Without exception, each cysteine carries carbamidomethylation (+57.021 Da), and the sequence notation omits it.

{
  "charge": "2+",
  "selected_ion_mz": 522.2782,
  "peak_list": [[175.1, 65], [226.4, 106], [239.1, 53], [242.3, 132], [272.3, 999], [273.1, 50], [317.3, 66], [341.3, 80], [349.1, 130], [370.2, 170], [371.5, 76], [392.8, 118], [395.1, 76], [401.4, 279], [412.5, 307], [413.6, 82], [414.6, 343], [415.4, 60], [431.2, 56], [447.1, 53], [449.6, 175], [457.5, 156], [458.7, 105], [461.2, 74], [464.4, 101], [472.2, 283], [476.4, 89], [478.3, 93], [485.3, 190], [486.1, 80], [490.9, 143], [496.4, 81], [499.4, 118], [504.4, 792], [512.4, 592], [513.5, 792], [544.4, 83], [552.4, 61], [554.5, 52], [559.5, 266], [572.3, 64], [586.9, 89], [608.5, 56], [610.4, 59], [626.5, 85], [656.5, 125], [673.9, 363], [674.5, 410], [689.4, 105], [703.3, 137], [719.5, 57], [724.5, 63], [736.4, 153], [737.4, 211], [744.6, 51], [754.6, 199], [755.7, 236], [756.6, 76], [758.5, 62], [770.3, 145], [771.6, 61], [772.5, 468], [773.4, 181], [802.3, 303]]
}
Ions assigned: y(1) (175.1), y(2) (272.3), y(3) (371.5), y(4) (472.2), y(5) (559.5), y(6) (674.5), y(7) (802.3), b(3) (242.3), b(4) (370.2), b(5) (485.3), b(6) (572.3), b(8) (772.5), b(6)-H2O (554.5), y(6)-H2O or b(7)-NH3 (656.5), parent-H2O^2 (513.5), b(8) 13C (773.4)
Shortlist:
  AGLQDSTVPR [0.99]
Modified residues: none
Chemical formula: C43H74N14O16
Error: +1.1 ppm
Intensity explained: 40%
Bonds covered: 7 of 9
Order taken from the database: A1-L3

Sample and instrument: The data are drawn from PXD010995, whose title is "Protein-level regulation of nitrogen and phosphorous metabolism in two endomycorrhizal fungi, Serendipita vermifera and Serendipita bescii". This sample is of Serendipita vermifera MAFF 305830 origin. Sample details: method: 2D LC-MS/MS, LTQ Orbitrap. Proteolysis: trypsin. Low-resolution MS/MS; allow 0.5 m/z on fragment masses.